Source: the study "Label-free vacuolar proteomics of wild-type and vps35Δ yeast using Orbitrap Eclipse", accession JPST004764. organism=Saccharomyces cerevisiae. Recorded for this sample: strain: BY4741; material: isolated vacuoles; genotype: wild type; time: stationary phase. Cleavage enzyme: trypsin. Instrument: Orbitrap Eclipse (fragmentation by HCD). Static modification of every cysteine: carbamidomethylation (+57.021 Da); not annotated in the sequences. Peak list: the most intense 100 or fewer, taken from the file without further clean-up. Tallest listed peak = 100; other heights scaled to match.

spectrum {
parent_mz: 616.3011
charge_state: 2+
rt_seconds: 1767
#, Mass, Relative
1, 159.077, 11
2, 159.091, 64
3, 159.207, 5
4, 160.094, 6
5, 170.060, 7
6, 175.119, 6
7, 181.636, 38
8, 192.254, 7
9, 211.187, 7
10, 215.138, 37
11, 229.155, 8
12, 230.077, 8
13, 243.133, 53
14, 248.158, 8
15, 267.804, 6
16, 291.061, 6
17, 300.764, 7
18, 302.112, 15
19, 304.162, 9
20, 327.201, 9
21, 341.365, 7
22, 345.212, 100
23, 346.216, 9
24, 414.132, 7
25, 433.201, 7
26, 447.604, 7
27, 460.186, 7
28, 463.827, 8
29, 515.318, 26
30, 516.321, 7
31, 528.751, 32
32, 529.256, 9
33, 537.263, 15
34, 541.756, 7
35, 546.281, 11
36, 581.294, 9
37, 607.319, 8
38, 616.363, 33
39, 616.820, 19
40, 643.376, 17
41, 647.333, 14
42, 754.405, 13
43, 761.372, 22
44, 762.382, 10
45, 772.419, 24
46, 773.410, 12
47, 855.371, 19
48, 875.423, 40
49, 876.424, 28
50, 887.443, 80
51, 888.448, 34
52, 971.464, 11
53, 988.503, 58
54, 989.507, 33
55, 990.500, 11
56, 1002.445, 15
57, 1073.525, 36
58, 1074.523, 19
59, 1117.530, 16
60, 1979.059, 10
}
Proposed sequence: SAWDEQGLPTK
Estimated confidence: 0.99
Modified residues: none
Molecular formula: C54H82N14O19
Backbone bonds with an ion: 7 of 10
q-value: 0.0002
Protein match: Cysteine--tRNA ligase (YNL247W, P53852)
Residues: 723-733
Precursor neutral mass: 1230.588 Da
Peptide ends: one end was not made by the enzyme
Order taken from the database: S1-A2, G7-L8, T10-K11
Fragment annotation:
| m/z | ion |
|---|---|
| 159.077 | b2 |
| 159.091 | imm. W |
| 160.094 | imm. W isotope |
| 248.158 | y2 |
| 302.112 | int. WD |
| 327.201 | y3-H2O |
| 345.212 | y3 |
| 346.216 | y3 isotope |
| 460.186 | b4 |
| 515.318 | y5 |
| 516.321 | y5 isotope |
| 528.751 | y9-NH3 2+ |
| 529.256 | y9-NH3 2+ isotope |
| 537.263 | y9 2+ |
| 643.376 | y6 |
| 754.405 | y7-H2O |
| 772.419 | y7 |
| 887.443 | y8 |
| 888.448 | y8 isotope |
| 1073.525 | y9 |
| 1074.523 | y9 isotope |